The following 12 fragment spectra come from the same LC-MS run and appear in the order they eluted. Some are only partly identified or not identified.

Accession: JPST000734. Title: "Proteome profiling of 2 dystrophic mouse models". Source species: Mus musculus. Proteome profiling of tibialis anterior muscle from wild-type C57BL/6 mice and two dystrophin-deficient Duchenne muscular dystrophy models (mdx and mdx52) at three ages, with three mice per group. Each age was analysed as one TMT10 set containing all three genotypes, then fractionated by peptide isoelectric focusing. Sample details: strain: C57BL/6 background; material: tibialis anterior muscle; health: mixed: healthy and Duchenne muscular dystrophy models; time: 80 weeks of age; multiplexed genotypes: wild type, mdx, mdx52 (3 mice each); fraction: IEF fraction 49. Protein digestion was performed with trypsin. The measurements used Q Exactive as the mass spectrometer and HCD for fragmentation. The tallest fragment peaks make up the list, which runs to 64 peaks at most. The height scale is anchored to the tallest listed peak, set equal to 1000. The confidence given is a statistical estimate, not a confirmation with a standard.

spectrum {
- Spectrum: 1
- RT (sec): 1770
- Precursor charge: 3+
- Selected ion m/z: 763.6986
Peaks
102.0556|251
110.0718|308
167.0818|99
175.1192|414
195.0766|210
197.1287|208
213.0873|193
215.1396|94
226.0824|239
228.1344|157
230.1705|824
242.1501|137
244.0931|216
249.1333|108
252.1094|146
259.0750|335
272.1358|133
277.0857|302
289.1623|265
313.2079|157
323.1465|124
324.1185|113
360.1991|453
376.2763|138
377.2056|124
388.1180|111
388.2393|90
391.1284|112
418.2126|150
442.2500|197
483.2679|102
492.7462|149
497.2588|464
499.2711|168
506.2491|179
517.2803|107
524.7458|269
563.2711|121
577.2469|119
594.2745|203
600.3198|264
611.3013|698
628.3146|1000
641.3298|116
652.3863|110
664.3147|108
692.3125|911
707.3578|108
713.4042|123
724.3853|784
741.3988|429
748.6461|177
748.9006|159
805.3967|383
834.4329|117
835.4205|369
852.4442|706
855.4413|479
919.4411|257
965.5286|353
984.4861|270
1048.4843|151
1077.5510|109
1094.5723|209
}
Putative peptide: no confident match

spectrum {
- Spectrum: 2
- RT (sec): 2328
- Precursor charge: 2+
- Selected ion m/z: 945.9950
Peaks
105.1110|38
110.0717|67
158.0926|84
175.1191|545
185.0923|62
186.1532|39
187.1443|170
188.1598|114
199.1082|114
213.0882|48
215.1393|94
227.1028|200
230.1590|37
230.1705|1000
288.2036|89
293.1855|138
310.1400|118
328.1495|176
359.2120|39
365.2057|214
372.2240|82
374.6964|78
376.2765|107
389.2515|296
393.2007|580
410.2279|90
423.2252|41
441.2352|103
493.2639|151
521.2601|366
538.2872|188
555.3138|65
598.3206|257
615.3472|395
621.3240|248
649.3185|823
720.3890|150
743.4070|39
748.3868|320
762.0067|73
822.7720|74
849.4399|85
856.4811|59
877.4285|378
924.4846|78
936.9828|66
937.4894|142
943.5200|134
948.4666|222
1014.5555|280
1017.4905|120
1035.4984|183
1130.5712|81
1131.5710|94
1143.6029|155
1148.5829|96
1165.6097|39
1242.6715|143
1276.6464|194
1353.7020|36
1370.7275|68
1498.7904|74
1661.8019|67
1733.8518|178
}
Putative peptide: (+229.16)-M(+31.99)QQVEASLQPETLR, 0.90
Calculated monoisotopic mass: 1889.9720 Da
Ion assignments:
mz,ion
158.0926,y1-NH3
175.1191,y1
187.1443,int. TL-CO
199.1082,int. PE-CO
215.1393,int. TL
227.1028,int. PE
230.1705,intact tag
288.2036,y2
310.1400,int. PET-H2O
328.1495,int. PET
365.2057,a1
372.2240,y3-NH3
389.2515,y3
393.2007,b1
441.2352,int. PETL
493.2639,a2
521.2601,b2
598.3206,y5-NH3
615.3472,y5
621.3240,a3
649.3185,b3
720.3890,a4
743.4070,y6
748.3868,b4
849.4399,a5
877.4285,b5
936.9828,p-H2O^2
937.4894,p-NH3^2
943.5200,y8
948.4666,b6
1014.5555,y9
1017.4905,b7-H2O
1035.4984,b7
1130.5712,b8-H2O
1131.5710,b8-H2O 13C
1143.6029,y10
1148.5829,b8
1242.6715,y11
1276.6464,b9
1353.7020,y12-NH3
1370.7275,y12
1498.7904,y13

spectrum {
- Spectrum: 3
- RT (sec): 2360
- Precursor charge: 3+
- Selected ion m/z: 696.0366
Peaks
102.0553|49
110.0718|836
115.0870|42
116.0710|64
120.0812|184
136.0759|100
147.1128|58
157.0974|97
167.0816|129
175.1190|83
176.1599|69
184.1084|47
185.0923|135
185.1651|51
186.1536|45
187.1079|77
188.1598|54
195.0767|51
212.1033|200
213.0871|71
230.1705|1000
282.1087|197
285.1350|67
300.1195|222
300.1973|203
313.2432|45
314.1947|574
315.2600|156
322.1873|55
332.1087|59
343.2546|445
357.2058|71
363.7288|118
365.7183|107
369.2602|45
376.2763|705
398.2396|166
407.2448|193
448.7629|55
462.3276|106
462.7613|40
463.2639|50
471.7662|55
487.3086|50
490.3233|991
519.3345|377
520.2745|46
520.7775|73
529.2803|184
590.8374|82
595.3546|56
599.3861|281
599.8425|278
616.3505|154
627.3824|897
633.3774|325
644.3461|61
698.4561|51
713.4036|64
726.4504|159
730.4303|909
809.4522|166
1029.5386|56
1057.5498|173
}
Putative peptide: (+229.16)-LFHVSEDPSDPNE(+14.02)K(+229.16), 0.90
Calculated monoisotopic mass: 2085.0784 Da | Taxon: Mus musculus
Ion assignments:
mz,ion
102.0553,Imm-E
110.0718,Imm-H
120.0812,Imm-F
157.0974,int. PS-CO
167.0816,int. PS-H2O
184.1084,int. PN-CO
185.0923,int. PS
187.1079,int. VS
212.1033,int. PN
213.0871,int. DP
230.1705,intact tag
282.1087,int. DPS-H2O
285.1350,int. FH
300.1195,int. DPS
314.1947,b3^2
315.2600,a1
332.1087,int. SED
343.2546,b1
357.2058,y4-NH3^2
363.7288,b4^2
365.7183,y4^2
376.2763,y1
398.2396,b5-H2O^2
407.2448,b5^2
462.3276,a2
462.7613,b6-H2O^2
471.7662,b6^2
490.3233,b2
519.3345,y2
520.2745,b7-H2O^2
529.2803,b7^2
599.3861,a3
616.3505,y3-NH3
627.3824,b3
633.3774,y3
698.4561,a4
713.4036,y4-NH3
726.4504,b4
730.4303,y4
1029.5386,y7
1057.5498,b7

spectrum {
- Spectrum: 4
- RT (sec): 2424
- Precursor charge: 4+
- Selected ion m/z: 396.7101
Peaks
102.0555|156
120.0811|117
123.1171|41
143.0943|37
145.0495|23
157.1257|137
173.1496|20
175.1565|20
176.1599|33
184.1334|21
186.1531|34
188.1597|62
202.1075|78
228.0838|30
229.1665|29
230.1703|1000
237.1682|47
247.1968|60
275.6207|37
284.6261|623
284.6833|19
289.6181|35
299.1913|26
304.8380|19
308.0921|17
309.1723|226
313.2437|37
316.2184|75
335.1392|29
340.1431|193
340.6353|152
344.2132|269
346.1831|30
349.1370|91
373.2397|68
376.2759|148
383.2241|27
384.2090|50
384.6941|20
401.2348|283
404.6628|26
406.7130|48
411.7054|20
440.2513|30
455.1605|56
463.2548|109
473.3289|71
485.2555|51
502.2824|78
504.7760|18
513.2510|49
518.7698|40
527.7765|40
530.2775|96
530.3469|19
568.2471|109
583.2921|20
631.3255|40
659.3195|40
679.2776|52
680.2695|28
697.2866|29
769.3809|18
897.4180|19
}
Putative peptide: unidentified

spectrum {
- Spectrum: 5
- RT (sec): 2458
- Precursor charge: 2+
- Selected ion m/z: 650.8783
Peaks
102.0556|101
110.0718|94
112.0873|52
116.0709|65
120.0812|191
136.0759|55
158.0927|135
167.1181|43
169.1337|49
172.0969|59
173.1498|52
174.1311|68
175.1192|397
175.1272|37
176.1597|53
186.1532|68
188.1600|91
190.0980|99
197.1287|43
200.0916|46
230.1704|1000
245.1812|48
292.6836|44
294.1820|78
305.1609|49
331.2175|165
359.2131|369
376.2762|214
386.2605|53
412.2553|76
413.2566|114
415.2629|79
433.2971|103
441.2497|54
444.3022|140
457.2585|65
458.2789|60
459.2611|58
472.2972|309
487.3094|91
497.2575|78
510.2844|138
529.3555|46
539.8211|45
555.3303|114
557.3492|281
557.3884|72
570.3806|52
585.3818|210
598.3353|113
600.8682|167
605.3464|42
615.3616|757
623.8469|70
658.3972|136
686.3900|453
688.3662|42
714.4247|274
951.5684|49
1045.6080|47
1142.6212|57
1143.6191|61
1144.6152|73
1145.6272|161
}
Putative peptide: (+229.16)-VK(+100.02)EPPVFR, 0.25
Ion assignments:
mz,ion
102.0556,Imm-E
112.0873,Imm-R-NH3
120.0812,Imm-F
158.0927,y1-NH3
175.1192,y1
230.1704,intact tag
294.1820,int. PPV
305.1609,y2-NH3
441.2497,int. PPVF
529.3555,a2
557.3492,b2
598.3353,y5-NH3
615.3616,y5
658.3972,a3
686.3900,b3

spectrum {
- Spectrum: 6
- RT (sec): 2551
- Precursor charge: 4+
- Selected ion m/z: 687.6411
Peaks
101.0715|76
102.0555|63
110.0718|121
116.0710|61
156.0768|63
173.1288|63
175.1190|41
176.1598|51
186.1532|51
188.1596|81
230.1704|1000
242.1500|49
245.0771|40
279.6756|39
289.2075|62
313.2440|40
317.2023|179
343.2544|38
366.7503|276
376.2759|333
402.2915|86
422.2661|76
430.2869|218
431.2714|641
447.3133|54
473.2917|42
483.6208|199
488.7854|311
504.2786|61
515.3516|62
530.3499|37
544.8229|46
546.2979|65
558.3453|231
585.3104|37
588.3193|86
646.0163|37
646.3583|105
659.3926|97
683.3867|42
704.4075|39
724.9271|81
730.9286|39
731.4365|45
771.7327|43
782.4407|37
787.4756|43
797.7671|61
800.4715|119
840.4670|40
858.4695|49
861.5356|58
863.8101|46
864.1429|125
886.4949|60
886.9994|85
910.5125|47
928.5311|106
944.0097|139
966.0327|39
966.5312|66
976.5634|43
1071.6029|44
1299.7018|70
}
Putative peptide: (+229.16)-SIQEIQE(+14.02)LDK(+229.16)DDESLRK(+229.16), 0.90
Calculated monoisotopic mass: 2746.5321 Da | Taxon: Mus musculus
Ion assignments:
mz,ion
101.0715,Imm-Q
102.0555,Imm-E
230.1704,intact tag
242.1500,int. IQ
245.0771,int. DE
289.2075,a1
317.2023,b1
366.7503,y4^2
376.2759,y1
402.2915,a2
422.2661,y5-H2O^2
430.2869,b2
431.2714,y5^2
473.2917,int. DK(+229.16)
483.6208,y8^3
488.7854,y6^2
515.3516,y2-NH3
530.3499,a3
546.2979,y7^2
558.3453,b3
588.3193,int. DK(+229.16)D
683.3867,p-NH3^4
724.9271,y8^2
782.4407,y9^2
800.4715,b5
861.5356,y5
886.4949,b11^2
886.9994,b11^2 13C
910.5125,y11^2
928.5311,b6
944.0097,b12^2
966.0327,y12-NH3^2
966.5312,y12-NH3^2 13C
976.5634,y6
1299.7018,b9

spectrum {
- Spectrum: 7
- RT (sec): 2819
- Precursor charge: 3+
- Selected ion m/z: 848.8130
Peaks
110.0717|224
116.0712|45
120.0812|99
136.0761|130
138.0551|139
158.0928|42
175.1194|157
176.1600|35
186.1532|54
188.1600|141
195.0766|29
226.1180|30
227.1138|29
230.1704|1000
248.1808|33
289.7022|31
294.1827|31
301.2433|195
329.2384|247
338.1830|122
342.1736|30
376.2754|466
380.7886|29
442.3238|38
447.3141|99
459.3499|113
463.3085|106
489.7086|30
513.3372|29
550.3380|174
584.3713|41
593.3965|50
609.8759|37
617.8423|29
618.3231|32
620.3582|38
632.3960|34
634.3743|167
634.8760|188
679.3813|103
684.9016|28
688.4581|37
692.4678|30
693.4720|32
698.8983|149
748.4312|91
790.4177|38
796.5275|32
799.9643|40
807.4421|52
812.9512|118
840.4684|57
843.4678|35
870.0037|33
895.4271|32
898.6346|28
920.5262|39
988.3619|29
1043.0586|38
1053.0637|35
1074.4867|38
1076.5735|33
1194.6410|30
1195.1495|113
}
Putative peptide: (+229.16)-VLW(+3.99)YK(+229.16)DEVEIQESSK(+229.16), 0.90
Calculated monoisotopic mass: 2543.4092 Da | Taxon: Mus musculus
Ion assignments:
mz,ion
136.0761,Imm-Y
230.1704,intact tag
301.2433,a1
329.2384,b1
376.2754,y1
442.3238,b2
463.3085,y2
550.3380,y3
632.3960,b3
634.3743,b6^2
634.8760,b6^2 13C
679.3813,y4
698.8983,b7^2
748.4312,b8^2
790.4177,y5-NH3
807.4421,y5
812.9512,b9^2
920.5262,y6
1043.0586,y13-H2O^2
1076.5735,b14-NH3^2

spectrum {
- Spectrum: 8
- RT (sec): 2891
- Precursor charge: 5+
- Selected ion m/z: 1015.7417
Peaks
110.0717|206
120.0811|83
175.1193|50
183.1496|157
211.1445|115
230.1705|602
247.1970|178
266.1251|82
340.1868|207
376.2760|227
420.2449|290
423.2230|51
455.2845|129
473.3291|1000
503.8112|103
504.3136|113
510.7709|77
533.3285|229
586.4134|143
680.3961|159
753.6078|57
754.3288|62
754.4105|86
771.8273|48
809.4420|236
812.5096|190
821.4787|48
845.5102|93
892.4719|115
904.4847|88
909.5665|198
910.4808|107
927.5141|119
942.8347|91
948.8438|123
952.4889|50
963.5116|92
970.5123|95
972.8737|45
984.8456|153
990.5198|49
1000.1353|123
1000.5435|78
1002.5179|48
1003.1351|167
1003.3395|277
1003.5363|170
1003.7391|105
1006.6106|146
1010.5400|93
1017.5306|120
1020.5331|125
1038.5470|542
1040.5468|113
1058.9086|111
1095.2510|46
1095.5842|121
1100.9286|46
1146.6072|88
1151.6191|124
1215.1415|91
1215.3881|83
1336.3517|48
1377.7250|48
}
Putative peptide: (+229.16)-W(+3.99)LFETQPLEM(+15.99)IHQQEQQK(+229.16)PEEEEGK(+229.16)GPGGPPPELPK(+229.16), 0.20; or (+229.16)-W(+3.99)LFETQPLEMIHQQEQQK(+229.16)PEEEEGK(+229.16)GP(+15.99)GGPPPELPK(+229.16), 0.15
Ion assignments (best match):
mz,ion
110.0717,Imm-H
120.0811,Imm-F
183.1496,int. PL-CO
211.1445,int. PL
230.1705,intact tag
266.1251,int. HQ
340.1868,int. PLE
376.2760,y1
420.2449,b1
455.2845,y6^2
473.3291,y2
503.8112,y7^2
504.3136,y7^2 13C
533.3285,b2
586.4134,y3
680.3961,b3
809.4420,b4
812.5096,y5
892.4719,b5-H2O
909.5665,y6
910.4808,b5
1006.6106,y7
1020.5331,b6-H2O
1038.5470,b6
1100.9286,y24^3
1146.6072,y25^3
1151.6191,y18^2
1377.7250,b9

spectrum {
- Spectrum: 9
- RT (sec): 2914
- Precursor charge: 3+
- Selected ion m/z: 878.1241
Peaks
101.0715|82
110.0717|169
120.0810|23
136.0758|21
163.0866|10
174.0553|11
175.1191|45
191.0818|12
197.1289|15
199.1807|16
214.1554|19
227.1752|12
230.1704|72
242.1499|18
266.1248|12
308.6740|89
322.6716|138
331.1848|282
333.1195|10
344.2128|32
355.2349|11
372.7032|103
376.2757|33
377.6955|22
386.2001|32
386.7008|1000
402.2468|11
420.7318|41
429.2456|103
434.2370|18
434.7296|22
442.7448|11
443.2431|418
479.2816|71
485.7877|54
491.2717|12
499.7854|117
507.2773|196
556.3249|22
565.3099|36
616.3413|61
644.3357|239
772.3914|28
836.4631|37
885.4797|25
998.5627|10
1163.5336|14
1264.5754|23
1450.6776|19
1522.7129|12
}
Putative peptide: (+229.16)-GGYHQLIIASVTD(-18.01)DDATVYQVR, 0.30; or (+229.16)-GGYHQLIIASVTDD(-18.01)DATVYQVR, 0.30; or (+229.16)-GGYHQLIIASVTDDD(-18.01)ATVYQVR, 0.30
Taxon: Mus musculus
Ion assignments (best match):
mz,ion
101.0715,Imm-Q
110.0717,Imm-H
136.0758,Imm-Y
175.1191,y1
199.1807,int. LI-CO
214.1554,int. QL-CO
227.1752,int. LI
230.1704,intact tag
242.1499,int. QL
266.1248,int. HQ
322.6716,b4^2
344.2128,b2
355.2349,int. QLI
377.6955,b5-H2O^2
386.7008,b5^2
402.2468,y3
434.2370,b6-H2O^2
434.7296,b6-NH3^2
443.2431,b6^2
479.2816,a3
491.2717,b7-NH3^2
499.7854,b7^2
507.2773,b3
556.3249,b8^2
565.3099,y4
616.3413,a4
644.3357,b4
772.3914,b5
836.4631,y7
885.4797,b6
998.5627,b7
1163.5336,y10
1264.5754,y11
1450.6776,y13

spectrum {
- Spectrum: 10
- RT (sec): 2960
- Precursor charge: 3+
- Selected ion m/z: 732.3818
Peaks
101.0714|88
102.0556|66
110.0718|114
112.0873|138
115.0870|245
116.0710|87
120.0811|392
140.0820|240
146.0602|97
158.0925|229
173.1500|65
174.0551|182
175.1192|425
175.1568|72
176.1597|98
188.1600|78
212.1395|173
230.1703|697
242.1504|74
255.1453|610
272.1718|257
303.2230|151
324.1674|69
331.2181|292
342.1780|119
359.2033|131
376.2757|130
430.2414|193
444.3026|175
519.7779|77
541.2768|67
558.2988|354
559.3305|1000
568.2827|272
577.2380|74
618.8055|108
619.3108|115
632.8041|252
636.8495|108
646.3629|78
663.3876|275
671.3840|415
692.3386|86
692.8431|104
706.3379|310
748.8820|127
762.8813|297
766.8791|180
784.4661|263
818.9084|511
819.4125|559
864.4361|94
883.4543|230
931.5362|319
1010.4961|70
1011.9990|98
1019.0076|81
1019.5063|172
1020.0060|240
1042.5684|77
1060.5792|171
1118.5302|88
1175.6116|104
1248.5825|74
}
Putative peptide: (+229.16)-TLDSW(+31.99)RDEFLIQASPR, 0.90
Calculated monoisotopic mass: 2194.1221 Da | Taxon: Mus musculus
Ion assignments:
mz,ion
101.0714,Imm-Q
102.0556,Imm-E
112.0873,Imm-R-NH3
120.0811,Imm-F
158.0925,y1-NH3
175.1192,y1
230.1703,intact tag
242.1504,int. IQ
255.1453,y2-NH3
272.1718,y2
303.2230,a1
331.2181,b1
342.1780,y3-NH3
359.2033,y3
430.2414,y4
444.3026,b2
541.2768,y5-NH3
558.2988,y5
559.3305,b3
568.2827,b7^2
577.2380,int. DSW(+31.99)R
632.8041,b8^2
646.3629,b4
671.3840,y6
706.3379,b9^2
762.8813,b10^2
766.8791,y12-NH3^2
784.4661,y7
818.9084,y13^2
819.4125,y13^2 13C
864.4361,b5
883.4543,b12^2
931.5362,y8
1042.5684,y9-H2O
1060.5792,y9
1118.5302,b7-NH3
1175.6116,y10

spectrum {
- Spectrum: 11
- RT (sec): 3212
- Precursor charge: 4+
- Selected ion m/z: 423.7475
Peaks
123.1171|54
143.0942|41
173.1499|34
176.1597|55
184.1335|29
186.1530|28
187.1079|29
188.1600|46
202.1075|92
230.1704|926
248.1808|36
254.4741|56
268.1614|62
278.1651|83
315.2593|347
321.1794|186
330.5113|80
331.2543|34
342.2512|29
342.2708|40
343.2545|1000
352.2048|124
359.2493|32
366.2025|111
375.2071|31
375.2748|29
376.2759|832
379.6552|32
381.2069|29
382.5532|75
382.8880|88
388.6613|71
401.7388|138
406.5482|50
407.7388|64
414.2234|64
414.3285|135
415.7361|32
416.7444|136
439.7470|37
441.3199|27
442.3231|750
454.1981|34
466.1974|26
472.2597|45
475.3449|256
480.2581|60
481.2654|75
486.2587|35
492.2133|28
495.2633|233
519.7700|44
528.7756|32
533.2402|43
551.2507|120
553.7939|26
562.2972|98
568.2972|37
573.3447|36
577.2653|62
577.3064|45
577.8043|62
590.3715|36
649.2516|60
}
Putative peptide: (+229.16)-LVPPSVELDVK(+229.16) + a calcium ion in place of two protons (+37.947 Da) (site open), 0.90
Taxon: Mus musculus
Ion assignments:
mz,ion
187.1079,int. SV
230.1704,intact tag
315.2593,a1
343.2545,b1
359.2493,y1-NH3
376.2759,y1
414.3285,a2
442.3231,b2
475.3449,y2
519.7700,y7-H2O^2
528.7756,y7^2
568.2972,y8-H2O^2
573.3447,y3-NH3
577.3064,y8^2
577.8043,y8^2 13C
590.3715,y3

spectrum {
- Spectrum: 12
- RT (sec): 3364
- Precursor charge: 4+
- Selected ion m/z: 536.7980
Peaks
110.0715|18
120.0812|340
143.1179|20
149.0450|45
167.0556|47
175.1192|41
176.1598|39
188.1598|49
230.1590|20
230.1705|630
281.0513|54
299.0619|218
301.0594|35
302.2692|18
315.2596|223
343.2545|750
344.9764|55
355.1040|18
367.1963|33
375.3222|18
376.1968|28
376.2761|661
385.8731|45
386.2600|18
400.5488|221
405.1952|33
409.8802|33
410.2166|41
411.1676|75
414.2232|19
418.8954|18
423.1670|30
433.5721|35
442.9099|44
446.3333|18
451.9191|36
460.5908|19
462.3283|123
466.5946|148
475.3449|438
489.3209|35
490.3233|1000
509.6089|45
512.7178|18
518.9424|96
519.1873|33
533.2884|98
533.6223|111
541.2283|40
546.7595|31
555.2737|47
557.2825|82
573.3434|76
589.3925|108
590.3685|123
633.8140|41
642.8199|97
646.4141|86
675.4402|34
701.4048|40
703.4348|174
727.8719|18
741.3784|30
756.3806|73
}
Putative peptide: (+229.16)-IFVGGLSANTVVEDVK(+229.16) with a calcium ion in place of two protons (+37.947 Da) (unlocalised), 0.90
Ion assignments:
mz,ion
120.0812,Imm-F
230.1705,intact tag
315.2596,a1
343.2545,b1
376.2761,y1
462.3283,a2
475.3449,y2
490.3233,b2
573.3434,y3-NH3
589.3925,b3
590.3685,y3
646.4141,b4
675.4402,a5
703.4348,b5
741.3784,y12-NH3^2